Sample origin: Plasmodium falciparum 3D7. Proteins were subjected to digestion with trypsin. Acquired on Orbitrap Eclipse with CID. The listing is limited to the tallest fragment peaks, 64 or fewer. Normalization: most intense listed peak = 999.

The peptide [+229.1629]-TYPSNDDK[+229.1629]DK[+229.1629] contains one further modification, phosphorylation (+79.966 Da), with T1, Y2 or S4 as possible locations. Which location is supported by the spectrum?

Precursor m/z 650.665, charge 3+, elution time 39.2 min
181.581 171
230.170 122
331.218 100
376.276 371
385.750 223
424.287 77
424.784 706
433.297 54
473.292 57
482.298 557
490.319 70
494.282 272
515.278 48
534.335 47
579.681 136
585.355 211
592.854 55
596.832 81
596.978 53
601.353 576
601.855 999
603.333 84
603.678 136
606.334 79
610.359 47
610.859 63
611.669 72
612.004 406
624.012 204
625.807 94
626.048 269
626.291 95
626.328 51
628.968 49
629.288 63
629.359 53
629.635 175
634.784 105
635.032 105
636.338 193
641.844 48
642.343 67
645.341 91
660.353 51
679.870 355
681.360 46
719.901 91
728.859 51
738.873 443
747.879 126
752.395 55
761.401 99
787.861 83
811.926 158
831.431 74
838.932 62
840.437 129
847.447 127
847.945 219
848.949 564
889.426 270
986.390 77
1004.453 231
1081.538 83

[+229.1629]-TYPS[+79.9663]NDDK[+229.1629]DK[+229.1629], modified at S4. Compatible with b2 at 494.282 and y8++ at 728.859: S4. Not compatible: Y2. The observation of b1 at 331.218, b2 at 494.282 and y8++ at 728.859 is consistent with S4 and inconsistent with T1.

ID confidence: very high
Annotation: 376.276 y1; 424.784 y3++; 482.298 y4++; 596.832 y6++; 728.859 y8++; 331.218 b1; 494.282 b2; 787.861 b9++; 473.292 y2-H2O; 679.870 y8-H3PO4++; 761.401 y9-H3PO4++; 660.353 b4-H3PO4; 889.426 b6-H3PO4; 1004.453 b7-H3PO4; 681.360 b8-H3PO4++; 738.873 b9-H3PO4++; 230.170 cleaved tag